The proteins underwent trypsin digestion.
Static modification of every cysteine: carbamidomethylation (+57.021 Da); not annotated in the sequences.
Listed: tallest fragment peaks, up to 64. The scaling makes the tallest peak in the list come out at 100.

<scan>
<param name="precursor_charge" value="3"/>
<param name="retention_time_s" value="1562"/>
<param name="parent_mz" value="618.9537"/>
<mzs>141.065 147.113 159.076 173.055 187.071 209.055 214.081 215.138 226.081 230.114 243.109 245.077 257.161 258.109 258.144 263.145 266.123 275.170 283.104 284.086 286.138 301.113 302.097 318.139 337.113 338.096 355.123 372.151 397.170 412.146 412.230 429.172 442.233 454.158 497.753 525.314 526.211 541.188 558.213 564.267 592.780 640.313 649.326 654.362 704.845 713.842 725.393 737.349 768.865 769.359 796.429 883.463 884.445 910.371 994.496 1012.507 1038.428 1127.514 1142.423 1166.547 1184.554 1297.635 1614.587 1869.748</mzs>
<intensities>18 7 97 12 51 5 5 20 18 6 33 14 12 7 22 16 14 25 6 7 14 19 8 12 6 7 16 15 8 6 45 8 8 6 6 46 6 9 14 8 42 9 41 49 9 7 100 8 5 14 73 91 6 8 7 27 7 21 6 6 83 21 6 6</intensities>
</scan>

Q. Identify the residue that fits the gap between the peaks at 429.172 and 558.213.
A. A gap of 129.041 fits glutamate (E), residue mass 129.043.

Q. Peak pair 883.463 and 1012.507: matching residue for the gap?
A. The interval measures 129.044 and matches glutamate (E), residue mass 129.043.

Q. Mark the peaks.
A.
- y1 +K, 147.113
- y2 +Q, 275.170
- y3 +H, 412.230
- y4 +L, 525.314
- y5 +E, 654.362
- y6 +A, 725.393
- y7 +A, 796.429
- y8 +S, 883.463
- y8^2+, 442.233
- y9 +E, 1012.507
- y10^2+ +D, 564.267
- y11 +G, 1184.554
- y11^2+, 592.780
- y12 +L, 1297.635
- y12^2+, 649.326
- y13^2+ +E, 713.842
- b2 +DA, 187.071
- b3 +N, 301.113
- b4 +Q, 429.172
- b5 +E, 558.213
- y2-H2O, 257.161
- y2-NH3, 258.144
- y9-H2O, 994.496
- y9-H2O^2+, 497.753
- y11-H2O, 1166.547
- y12-H2O^2+, 640.313
- y13-H2O^2+, 704.845
- y14-H2O^2+, 768.865
- y14-NH3^2+, 769.359
- b3-H2O, 283.104
- b3-NH3, 284.086
- b4-NH3, 412.146
- b5-NH3, 541.188
- a2, 159.076
- int(GD), 173.055
- int(SAA), 230.114
- int(NQ), 243.109
- int(DE), 245.077
- int(QE), 258.109
- int(HQ), 266.123
- int(LGD), 286.138
- int(GDE), 302.097
- int(NQE), 372.151

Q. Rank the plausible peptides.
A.
#1 DANQELGDESAAELHQK (0.99)

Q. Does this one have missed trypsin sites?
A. Zero.

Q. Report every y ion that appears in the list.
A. y1, y2, y3, y4, y5, y6, y7, y8, y9, y10, y11, y12 and y13.